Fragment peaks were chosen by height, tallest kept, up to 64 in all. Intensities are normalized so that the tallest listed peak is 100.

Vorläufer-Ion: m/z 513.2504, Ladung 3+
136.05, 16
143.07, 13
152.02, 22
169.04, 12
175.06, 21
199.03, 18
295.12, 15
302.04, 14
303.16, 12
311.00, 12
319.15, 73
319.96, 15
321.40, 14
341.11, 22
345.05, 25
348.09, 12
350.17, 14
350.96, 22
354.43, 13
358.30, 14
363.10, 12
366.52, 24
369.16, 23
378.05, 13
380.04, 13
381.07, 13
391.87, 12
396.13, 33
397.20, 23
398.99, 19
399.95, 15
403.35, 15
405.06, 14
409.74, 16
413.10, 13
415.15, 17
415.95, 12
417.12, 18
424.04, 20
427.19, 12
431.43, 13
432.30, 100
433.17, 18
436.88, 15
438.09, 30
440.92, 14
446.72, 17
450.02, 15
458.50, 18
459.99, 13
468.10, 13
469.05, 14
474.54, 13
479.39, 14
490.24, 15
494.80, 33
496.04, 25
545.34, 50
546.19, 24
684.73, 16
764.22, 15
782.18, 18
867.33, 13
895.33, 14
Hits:
* APS[Phospho]RDEGSLLLGSR (probable)
Share of listed intensity explained: 26%
Source protein: Leucine-rich repeat-containing protein 41 (Lrrc41, Q8K1C9)
Measured neutral mass: 1536.729 Da
Order not shown by the fragments: A1-P2, S3-S8, G12-S13
Assigned peaks:
432.30,y4
319.15,y3
545.34,y5
546.19,y5 M+1
175.06,y1
433.17,y4 M+1
440.92,b8^2+
391.87,b8-H3PO4^2+
169.04,b2

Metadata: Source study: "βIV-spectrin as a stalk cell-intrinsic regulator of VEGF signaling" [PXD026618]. Derived from Mus musculus. Conditions of this sample: material: endothelial cells; extract: phosphopeptide enrichment, Fe-NTA. The instrument was Orbitrap Fusion Lumos. Fragment m/z values are accurate only to about 0.5.